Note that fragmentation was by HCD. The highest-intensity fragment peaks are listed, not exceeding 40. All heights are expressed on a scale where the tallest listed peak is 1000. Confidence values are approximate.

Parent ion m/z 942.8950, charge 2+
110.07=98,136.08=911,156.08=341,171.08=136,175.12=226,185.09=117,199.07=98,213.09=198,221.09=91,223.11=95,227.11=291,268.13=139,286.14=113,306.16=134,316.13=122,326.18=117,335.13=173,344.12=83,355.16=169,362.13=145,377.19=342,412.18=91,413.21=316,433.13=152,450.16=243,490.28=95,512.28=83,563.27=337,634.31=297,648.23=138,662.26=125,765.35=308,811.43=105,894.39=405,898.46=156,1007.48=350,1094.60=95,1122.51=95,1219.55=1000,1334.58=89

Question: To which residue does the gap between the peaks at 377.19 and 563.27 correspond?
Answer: A difference of 186.08 is observed; it matches tryptophan (W), residue mass 186.08.

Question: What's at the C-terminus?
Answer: Arginine, i.e. R.

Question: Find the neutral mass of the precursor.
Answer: 1883.775 Da, obtained as 2 × (m/z − 1.00728).

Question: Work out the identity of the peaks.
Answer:
* 136.08 = imm. Y
* 175.12 = y1
* 185.09 = internal DP-CO
* 199.07 = b2-H2O
* 213.09 = internal DP
* 221.09 = internal YG
* 306.16 = y2
* 335.13 = internal YGN
* 362.13 = b3-H2O
* 377.19 = y3
* 450.16 = internal YGND
* 563.27 = y4
* 634.31 = y5
* 648.23 = b6-H2O
* 765.35 = y6
* 894.39 = y7
* 1007.48 = y8
* 1219.55 = y10
* 1334.58 = y11

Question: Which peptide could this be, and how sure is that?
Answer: ESYGNDPDIEMAWAMR (high, 99%)